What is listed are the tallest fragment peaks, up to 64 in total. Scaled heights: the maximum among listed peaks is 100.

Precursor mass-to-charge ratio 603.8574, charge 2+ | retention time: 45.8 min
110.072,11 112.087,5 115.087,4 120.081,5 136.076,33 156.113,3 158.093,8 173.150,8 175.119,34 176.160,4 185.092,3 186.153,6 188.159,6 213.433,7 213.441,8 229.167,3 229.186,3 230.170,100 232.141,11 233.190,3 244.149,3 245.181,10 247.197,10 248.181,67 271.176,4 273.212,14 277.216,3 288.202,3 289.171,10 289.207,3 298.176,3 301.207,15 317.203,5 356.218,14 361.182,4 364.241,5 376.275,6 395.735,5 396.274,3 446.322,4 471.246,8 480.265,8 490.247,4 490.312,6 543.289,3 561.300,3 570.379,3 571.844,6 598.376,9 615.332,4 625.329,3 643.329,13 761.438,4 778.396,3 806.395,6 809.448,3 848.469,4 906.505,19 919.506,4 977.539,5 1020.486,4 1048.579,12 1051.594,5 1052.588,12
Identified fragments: immonium R-NH3 at 112.087, immonium Y at 136.076, y1-NH3 at 158.093, y1 at 175.119, whole tag at 230.170, y2-NH3 at 271.176, a1 at 273.212, y2 at 288.202, internal PSI at 298.176, b1 at 301.207, a4 at 570.379, b4 at 598.376, b5 at 761.438, y7 at 809.448, b6 at 848.469, y8 at 906.505, b7 at 919.506
Ranked matches: {"[TMT6plex]-APSIYSAIR": "99%"}
Mods: a TMT 6/10/11-plex tag on the N-terminus
Chemical formula: C52[13C]4H92N13[15N]O15
Calculated monoisotopic mass: 1205.6971 Da
Error: +2.6 ppm
Intensity explained: 44%
Protein match: Phosphate acyltransferase (plsX, Q31N85)
Protein's organism: Synechococcus elongatus
Observed mass: 1205.700 Da
Order not shown by the fragments: S3-I4

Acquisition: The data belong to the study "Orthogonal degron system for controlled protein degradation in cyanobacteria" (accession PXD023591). The sample was sourced from Synechococcus elongatus PCC 7942 = FACHB-805. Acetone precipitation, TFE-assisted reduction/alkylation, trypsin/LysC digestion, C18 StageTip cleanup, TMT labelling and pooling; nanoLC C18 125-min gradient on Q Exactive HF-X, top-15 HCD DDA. The sample: strain: PCC 7942; method: TMT labelling, nanoLC-MS/MS Q Exactive HF-X, HCD DDA; mixed conditions: uninduced, 2 h induced, 4 h induced degron system (3 replicates each). Peptides were produced with trypsin as the protease.